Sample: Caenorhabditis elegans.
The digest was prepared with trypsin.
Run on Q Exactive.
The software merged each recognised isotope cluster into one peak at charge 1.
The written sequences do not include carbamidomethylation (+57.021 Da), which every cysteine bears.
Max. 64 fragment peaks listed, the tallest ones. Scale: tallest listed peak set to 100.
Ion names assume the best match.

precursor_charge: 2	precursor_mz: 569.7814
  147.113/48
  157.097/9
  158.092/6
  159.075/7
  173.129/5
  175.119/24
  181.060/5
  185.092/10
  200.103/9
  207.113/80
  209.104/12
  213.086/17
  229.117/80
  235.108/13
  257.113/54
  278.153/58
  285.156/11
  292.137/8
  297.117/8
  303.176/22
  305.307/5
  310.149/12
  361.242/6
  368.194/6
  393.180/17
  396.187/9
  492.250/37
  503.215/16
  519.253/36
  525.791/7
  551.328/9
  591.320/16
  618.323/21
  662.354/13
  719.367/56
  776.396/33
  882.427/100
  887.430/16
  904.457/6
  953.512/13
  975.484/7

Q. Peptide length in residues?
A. Residues: 10.

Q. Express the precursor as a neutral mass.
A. Computed: 1137.548 Da. Method: (m/z − 1.00728) × 2.

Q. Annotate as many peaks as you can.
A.
y1 147.113
y2 278.153
y3 393.180
y4 492.250
y5 591.320
y6 662.354
y7 776.396
y8 904.457
y9 975.484
b2 235.108
y8-NH3 887.430
a2 207.113
int(NAV) 285.156

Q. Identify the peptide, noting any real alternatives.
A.
* YAQNAVVDMK [99%]

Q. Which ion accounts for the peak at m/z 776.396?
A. The ion at m/z 776.396 is y7, corresponding to the last 7 residues (NAVVDMK), charge 1+.

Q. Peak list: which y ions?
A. y1, y2, y3, y4, y5, y6, y7, y8 and y9.

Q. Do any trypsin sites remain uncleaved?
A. No site was missed.